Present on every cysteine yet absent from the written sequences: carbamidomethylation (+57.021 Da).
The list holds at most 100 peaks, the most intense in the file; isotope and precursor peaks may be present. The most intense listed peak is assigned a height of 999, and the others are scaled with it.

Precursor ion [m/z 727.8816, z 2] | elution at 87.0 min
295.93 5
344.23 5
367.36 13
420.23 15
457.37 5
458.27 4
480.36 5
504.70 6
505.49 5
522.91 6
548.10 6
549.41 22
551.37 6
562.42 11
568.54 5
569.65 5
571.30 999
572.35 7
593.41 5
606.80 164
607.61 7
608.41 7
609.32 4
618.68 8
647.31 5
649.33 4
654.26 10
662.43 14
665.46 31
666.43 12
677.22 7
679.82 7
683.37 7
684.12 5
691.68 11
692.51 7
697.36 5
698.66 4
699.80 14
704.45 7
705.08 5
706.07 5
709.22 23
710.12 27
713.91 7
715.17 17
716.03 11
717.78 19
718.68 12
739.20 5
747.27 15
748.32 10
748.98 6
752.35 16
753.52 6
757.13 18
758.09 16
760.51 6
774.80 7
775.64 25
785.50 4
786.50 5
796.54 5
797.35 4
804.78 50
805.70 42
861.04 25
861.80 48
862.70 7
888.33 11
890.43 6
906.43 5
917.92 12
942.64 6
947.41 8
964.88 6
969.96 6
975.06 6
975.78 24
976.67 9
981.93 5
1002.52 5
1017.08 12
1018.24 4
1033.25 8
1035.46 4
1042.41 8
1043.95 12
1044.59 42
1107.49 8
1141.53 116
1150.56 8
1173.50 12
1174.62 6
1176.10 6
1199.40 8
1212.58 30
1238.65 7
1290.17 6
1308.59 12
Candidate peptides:
1. EIAPPGDLLECLK (99%)
Mods: only the fixed ones
Precursor error: -0.0 ppm
Protein match: Transgelin (SCP1, Q08873)
Organism: Saccharomyces cerevisiae
Observed mass: 1453.749 Da
Order not fixed by the main ion series: E1-I2, P5-L9, E10-K13
Labelled peaks: y_4 at 549.41 | y_9 at 1044.59 | y_10 +P at 1141.53 | y_10²⁺ at 571.30 | y_11 +A at 1212.58 | y_11²⁺ at 606.80

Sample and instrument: The sample was prepared from Saccharomyces cerevisiae. Sample details: material: daughter cells; treatment: alpha-factor synchronization; time: one cell cycle after G1 release; fraction: fraction 2. The protein sample was treated with trypsin for digestion. Spectra from LTQ Orbitrap. Fragment masses are of low resolution, good to about 0.5 m/z.